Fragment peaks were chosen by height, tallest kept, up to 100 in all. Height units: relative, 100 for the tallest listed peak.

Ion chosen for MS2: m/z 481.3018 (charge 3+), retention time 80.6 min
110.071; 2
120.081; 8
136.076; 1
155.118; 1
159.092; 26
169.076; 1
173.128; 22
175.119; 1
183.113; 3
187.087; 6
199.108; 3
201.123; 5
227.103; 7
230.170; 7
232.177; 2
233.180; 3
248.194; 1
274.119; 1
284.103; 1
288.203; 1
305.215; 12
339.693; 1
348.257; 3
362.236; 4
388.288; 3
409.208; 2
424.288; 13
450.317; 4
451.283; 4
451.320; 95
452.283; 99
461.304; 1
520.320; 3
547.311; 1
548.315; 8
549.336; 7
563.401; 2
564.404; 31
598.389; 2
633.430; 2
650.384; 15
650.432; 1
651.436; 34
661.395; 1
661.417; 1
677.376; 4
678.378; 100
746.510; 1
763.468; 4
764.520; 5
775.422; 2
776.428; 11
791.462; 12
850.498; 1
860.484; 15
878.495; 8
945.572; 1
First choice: (tmtpro)-FPELSLK(tmtpro) 0.99
Modified residues: a TMTpro tag on the N-terminus and a TMTpro tag on K7
Theoretical neutral mass: 1440.8837 Da
Mass error: -0.1 ppm
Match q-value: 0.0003
From protein: Deaminated glutathione amidase (Nit1, Q7TQ94)
Precursor neutral mass: 1440.884 Da
Fragment matches: 451.32 is y_1, 564.40 is y_2, 651.44 is y_3, 764.52 is y_4, 452.28 is b_1, 549.34 is b_2, 678.38 is b_3, 791.46 is b_4, 878.50 is b_5, 633.43 is y_3-18, 746.51 is y_4-18, 860.48 is b_5-18, 424.29 is a_1, 650.38 is a_3, 763.47 is a_4, 850.50 is a_5, 173.13 is internal-LS-28, 183.11 is internal-LS-18, 199.11 is internal-PE-28, 201.12 is internal-LS, 227.10 is internal-PE, 120.08 is F immonium, 305.22 is whole tag

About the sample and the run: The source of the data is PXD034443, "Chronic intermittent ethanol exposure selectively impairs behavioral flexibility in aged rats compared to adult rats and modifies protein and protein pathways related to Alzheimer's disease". Sample origin: Rattus norvegicus. Sample details: material: hippocampus; time: young adult (8 weeks old at start); tmt mix: ethanol gavage and water gavage rats; fraction: 15. Digestion of the proteins employed trypsin. MS instrument: Q Exactive HF.